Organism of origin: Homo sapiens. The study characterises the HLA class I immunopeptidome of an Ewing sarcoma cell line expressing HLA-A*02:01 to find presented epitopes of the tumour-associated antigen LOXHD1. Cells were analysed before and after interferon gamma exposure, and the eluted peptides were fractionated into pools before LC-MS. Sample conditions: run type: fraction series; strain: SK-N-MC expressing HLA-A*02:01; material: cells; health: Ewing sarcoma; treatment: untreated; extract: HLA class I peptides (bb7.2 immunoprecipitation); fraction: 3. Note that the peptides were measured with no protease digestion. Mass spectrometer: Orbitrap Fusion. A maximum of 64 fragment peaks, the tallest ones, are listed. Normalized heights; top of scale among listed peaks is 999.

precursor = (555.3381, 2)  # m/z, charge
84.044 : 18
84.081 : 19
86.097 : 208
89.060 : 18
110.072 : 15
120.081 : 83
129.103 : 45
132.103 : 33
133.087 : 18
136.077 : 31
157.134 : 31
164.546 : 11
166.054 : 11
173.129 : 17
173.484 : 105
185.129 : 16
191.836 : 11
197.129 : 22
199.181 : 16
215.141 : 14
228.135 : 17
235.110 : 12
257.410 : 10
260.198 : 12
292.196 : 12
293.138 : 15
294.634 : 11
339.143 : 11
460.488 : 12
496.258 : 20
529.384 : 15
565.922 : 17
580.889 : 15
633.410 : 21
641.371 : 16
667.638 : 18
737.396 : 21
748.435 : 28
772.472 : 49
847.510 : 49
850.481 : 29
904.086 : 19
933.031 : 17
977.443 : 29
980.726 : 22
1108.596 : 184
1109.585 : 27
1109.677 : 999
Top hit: (-17.03)-QLLNERIKL
Probability correct: 99%
Runners-up: none in contention
Modified residues: cyclisation to pyroglutamate on the N-terminus; Chemical formula: C50H88N14O14; Intensity explained: 58%; From protein: Structural maintenance of chromosomes protein 3 (SMC3, Q9UQE7)
Ion assignments:
84.044,a1
84.081,imm. K-NH3
86.097,imm. L/I
132.103,y1
197.129,a2
260.198,y2
529.384,y4
737.396,b6
772.472,y6
850.481,b7
1109.677,p